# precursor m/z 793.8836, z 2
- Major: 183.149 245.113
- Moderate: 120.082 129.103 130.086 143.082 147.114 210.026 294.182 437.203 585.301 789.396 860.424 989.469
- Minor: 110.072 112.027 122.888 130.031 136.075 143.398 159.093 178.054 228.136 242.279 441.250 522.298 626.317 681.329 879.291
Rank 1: AALNNNEAGFGSFFK, firm, 99%
Molecular formula: C72H103N19O22
Calculated mass: 1585.7525 Da
Backbone bonds with an ion: 8 of 14
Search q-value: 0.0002
Measured neutral mass: 1585.753 Da
Residues whose order the peaks leave open: L3-N6, G9-F10, G11-S12
Marked peaks: y1 +K 147.114 | y2 +F 294.182 | y3 +F 441.250 | y5 +GS 585.301 | y7 +GF 789.396 | y8 +A 860.424 | y9 +E 989.469 | b2 +AA 143.082 | y1-18 129.103 | y1-17 130.086 | Imm-F 120.082

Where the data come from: Proteins were proteolysed with trypsin. The instrument in this experiment was Orbitrap Fusion. Multiply charged fragments may be listed at their singly charged m/z, since the data were charge-deconvoluted.